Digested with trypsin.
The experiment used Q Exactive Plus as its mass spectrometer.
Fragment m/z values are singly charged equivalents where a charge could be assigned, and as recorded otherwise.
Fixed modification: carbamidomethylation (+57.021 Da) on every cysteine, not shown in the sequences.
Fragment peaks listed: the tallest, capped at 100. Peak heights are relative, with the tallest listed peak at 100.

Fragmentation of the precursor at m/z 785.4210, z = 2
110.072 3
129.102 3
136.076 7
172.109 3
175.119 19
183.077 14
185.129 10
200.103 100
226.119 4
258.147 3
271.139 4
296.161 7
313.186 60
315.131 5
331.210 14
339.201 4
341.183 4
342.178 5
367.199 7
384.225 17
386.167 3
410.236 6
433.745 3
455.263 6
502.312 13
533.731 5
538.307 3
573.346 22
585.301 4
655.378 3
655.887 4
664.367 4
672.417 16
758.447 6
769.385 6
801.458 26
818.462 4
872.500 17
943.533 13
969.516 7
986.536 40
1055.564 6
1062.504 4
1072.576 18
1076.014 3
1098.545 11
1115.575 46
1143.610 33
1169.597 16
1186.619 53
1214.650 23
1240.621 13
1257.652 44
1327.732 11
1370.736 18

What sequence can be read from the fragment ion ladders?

The precursor at m/z 785.4210 with charge 2+ has a neutral mass of 1568.827 Da.

y ions: C-terminus first, starting mass water plus a proton (19.018):
y1 175.119: +156.101 = R
y? 331.210: +156.091 = a gap consistent with R, or G + V
y? 502.312: +171.102 = K(+43.01)
y? 573.346: +71.034 = A
y? 672.417: +99.071 = V
y? 801.458: +129.041 = E
y? 872.500: +71.042 = A
y? 986.536: +114.036 = N
y? 1115.575: +129.039 = E
y? 1186.619: +71.044 = A
y? 1257.652: +71.033 = A
y? 1370.736: +113.084 = L/I
Remaining mass between the last y ion and MH+: 199.10 = a gap consistent with A + Q

From a start of one proton (1.007), the b ions read from the N-terminal end:
b2 200.103: +199.096 = a gap consistent with A + Q
b3 313.186: +113.083 = L/I
b4 384.225: +71.039 = A
b5 455.263: +71.038 = A
b? 769.385: +314.122 = a gap consistent with Q + W

Result: [199.096 Da]LAAENAEVAK[Carbamyl][156.091 Da]R, incomplete where a mass is shown. Read L as L or I.

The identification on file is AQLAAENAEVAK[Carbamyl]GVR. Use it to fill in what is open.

Gap 199.096 -> AQ (199.096)
Gap 156.091 -> GV (156.090)
Total: 1568.827 Da calculated, 1568.827 Da from the precursor.

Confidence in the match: 90%
Interpreted peaks:
200.10: b_2
313.19: b_3
1186.62: y_11
1115.58: y_10
1257.65: y_12
986.54: y_9
801.46: y_7
573.35: y_5
175.12: y_1
1370.74: y_13
384.23: b_4
872.50: y_8
1169.60: y_11-NH3
672.42: y_6
183.08: b_2-NH3
331.21: y_3
1240.62: y_12-NH3
502.31: y_4
1098.55: y_10-NH3
185.13: int. LA
969.52: y_9-NH3
296.16: b_3-NH3
367.20: b_4-NH3
769.39: b_8
455.26: b_5
315.13: int. AEN
585.30: y_11-NH3^2+
386.17: int. AAEN
172.11: a_2